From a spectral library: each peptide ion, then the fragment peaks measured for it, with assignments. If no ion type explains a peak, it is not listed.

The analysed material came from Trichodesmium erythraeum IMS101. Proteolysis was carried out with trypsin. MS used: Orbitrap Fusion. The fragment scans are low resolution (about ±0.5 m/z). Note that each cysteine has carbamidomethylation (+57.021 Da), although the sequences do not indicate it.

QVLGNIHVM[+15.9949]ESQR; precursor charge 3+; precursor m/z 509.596
-----
{765.28, 100} <y6+>
{593.76, 98} <y10++>
{451.68, 91} <y7++>
{200.17, 84} <a2+>
{666.23, 68} <y5+>
{902.33, 63} <y7+>
{494.25, 55} <b5-H2O+>
{285.21, 47} <y2-H2O+>
{519.21, 38} <y4+>
{422.20, 37} <b8-H2O++>
{766.29, 37} <y6+ 13C>
{390.20, 35} <y3+>
{650.27, 33} <y11++>
{903.32, 30} <y7+ 13C>
{372.69, 29} <b7-H2O++>
{210.13, 28} <b2-H2O+>
{503.53, 24} <parent-H2O+++>
-----
Chance of being right: 99%

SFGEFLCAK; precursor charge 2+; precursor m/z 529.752
-----
{207.09, 100} <a2+>
{824.31, 55} <y7+>
{825.28, 23} <y7+ 13C>
{378.10, 23} <y3+>
{235.02, 15} <b2+>
{638.24, 13} <y5+>
{201.09, 13} <y2-NH3+>
{491.17, 10} <y4+>
{292.05, 10} <b3+>
{147.07, 9} <y1+>
{129.13, 8} <y1-H2O+>
{767.34, 7} <y6+>
{360.02, 7} <y3-H2O+>
-----
Chance of being right: 99%